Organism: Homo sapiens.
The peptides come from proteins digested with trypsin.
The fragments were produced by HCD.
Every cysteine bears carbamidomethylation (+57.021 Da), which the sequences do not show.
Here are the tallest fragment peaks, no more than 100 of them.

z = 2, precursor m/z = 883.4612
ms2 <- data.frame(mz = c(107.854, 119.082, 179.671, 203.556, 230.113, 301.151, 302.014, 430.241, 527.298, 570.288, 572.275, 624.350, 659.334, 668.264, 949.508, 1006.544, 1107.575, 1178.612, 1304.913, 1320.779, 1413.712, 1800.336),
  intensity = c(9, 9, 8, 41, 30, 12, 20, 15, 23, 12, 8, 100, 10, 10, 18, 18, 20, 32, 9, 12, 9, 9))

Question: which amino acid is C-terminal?
Lysine (K).

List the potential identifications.
#1 TQASTVATGPEVPPPWK [0.99]

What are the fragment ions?
y3 at 430.24 | y4 at 527.30 | y5 at 624.35 | y8 at 949.51 | y9 at 1006.54 | y10 at 1107.58 | y11 at 1178.61 | b2 at 230.11 | b3 at 301.15 | b7 at 659.33 | b6-H2O at 570.29